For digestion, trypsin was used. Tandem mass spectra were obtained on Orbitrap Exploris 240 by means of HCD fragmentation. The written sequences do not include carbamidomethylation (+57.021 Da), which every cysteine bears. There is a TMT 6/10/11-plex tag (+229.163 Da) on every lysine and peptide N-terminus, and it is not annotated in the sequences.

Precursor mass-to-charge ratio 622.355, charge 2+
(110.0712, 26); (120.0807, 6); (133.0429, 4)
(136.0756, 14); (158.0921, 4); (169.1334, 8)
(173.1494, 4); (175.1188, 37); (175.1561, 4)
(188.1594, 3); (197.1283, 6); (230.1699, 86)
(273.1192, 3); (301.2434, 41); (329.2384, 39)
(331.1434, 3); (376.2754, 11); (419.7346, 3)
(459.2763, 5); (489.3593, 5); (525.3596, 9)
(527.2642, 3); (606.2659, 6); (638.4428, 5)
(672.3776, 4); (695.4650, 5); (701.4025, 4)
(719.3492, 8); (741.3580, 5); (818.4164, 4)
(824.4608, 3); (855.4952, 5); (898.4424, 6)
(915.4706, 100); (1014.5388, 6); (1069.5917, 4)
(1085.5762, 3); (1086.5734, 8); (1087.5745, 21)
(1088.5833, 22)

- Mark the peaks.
  y1 +R (175.12), y5 (606.27), y6 +L (719.35), y7 +V (818.42), y8 +P (915.47), b1 +V (329.24), b3 +PV (525.36), b4 +L (638.44), b5 +G (695.47), b6 +C (855.50), b8 +VD (1069.59), y1-NH3 (158.09), y2-NH3 (273.12), y8-NH3 (898.44), a1 (301.24), int PV-CO (169.13), int PV (197.13), int LGC (331.14), int PVLGC (527.26), imm C(cam) (133.04), whole tag (230.17)

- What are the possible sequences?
  VPVLGCVDR, 99%